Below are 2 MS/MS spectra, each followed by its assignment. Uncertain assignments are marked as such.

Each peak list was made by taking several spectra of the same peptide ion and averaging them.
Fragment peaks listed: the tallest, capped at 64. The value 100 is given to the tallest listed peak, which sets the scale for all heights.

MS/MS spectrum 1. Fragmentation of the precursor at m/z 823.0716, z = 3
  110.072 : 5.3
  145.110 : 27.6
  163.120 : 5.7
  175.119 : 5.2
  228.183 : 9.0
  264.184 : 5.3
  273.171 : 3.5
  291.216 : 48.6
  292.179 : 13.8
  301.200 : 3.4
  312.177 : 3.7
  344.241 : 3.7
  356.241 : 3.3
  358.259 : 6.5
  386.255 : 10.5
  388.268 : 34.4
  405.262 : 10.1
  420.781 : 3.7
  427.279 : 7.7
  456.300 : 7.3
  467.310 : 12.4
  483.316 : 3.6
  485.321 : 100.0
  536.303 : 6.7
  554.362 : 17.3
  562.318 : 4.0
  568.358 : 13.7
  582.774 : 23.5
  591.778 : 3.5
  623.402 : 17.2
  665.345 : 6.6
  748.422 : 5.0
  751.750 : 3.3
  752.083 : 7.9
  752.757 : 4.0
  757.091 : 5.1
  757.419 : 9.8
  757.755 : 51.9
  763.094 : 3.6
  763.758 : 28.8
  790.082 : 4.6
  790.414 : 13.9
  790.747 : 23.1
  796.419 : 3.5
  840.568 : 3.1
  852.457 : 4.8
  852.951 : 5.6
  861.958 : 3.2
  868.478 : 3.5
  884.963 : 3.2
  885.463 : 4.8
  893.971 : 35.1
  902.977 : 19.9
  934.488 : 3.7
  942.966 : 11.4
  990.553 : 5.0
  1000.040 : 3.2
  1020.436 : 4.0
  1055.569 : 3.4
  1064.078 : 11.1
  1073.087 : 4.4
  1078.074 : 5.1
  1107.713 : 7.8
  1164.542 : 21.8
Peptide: [iTRAQ4plex]-FLMEC[Carbamidomethyl]RNS[Phospho]PVAK[iTRAQ4plex]T[Phospho]PPK[iTRAQ4plex] (0.99)
Molecular formula: C94[13C]9H173N26[15N]3O32P2S2
Labelled peaks: tag ion (145.110), a1 (264.184), y1 (291.216), b1 (292.179), internal AK[iTRAQ4plex] (344.241), y2 (388.268), b2 (405.262), y5-H3PO4 2+ (420.781), y6-H3PO4 2+ (456.300), y3-H2O (467.310), y3 (485.321), b3 (536.303), y8-H3PO4 2+ (554.362), y4-H3PO4 (568.358), b8-H3PO4 2+ (582.774), b4 (665.345), prec-H3PO4 3+ (790.414), prec-H3PO4 3+ 13C (790.747), b12-H3PO4 2+ (852.457), y12-H3PO4 2+ (852.951), b13-H3PO4 2+ (942.966), y8-H3PO4 (1107.713), b8-H3PO4 (1164.542)

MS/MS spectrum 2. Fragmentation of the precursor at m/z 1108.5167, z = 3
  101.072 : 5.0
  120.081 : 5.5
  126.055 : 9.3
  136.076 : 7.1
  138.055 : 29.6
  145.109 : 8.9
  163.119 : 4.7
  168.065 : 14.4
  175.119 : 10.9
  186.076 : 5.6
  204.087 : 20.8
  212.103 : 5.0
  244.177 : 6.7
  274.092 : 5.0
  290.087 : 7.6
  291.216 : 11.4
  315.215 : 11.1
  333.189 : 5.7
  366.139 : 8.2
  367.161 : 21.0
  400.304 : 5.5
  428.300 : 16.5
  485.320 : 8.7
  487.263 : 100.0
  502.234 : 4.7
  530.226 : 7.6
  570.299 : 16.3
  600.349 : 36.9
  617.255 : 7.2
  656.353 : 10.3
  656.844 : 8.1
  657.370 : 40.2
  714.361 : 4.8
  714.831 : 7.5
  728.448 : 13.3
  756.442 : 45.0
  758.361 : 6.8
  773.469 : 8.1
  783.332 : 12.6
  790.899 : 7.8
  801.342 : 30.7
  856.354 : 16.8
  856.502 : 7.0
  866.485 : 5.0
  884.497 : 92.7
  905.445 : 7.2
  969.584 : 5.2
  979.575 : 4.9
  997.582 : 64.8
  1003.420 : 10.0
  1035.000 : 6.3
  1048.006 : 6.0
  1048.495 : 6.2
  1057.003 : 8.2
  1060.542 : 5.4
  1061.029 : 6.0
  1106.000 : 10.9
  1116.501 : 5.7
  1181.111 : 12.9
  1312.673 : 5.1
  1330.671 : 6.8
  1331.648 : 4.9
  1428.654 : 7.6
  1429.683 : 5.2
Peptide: [iTRAQ4plex]-VALGDGVQLPPGDYSTT[Phospho]PGGTLFSTT[Phospho]PGGTR (0.50); else [iTRAQ4plex]-VALGDGVQLPPGDYS[Phospho]TTPGGTLFSTT[Phospho]PGGTR (0.25); else [iTRAQ4plex]-VALGDGVQLPPGDYST[Phospho]TPGGTLFSTT[Phospho]PGGTR (0.10); else [iTRAQ4plex]-VALGDGVQLPPGDY[Phospho]STTPGGTLFSTT[Phospho]PGGTR (0.05)
Same sequence; the site is what is uncertain.
Labelled peaks for the leading candidate: imm Q (101.072), imm F (120.081), imm Y (136.076), tag ion (145.109), y1 (175.119), internal PGG (212.103), b1 (244.177), b2 (315.215), y3 (333.189), internal PPGD (367.161), a3 (400.304), b3 (428.300), b4 (485.320), y5 (487.263), internal PPGDY (530.226), y6-H3PO4 (570.299), b5 (600.349), internal PPGDYS (617.255), b6 (657.370), y14 2+ (714.831), a7 (728.448), b7 (756.442), y8 (856.354), a8 (856.502), b8-H2O (866.485), b8 (884.497), y9-H3PO4 (905.445), a9 (969.584), b9-H2O (979.575), b9 (997.582), y9 (1003.420), y10 (1116.501), y14-H3PO4 (1330.671), y14 (1428.654)

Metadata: The sample was prepared from Mus musculus. Ion dissociation was performed by HCD.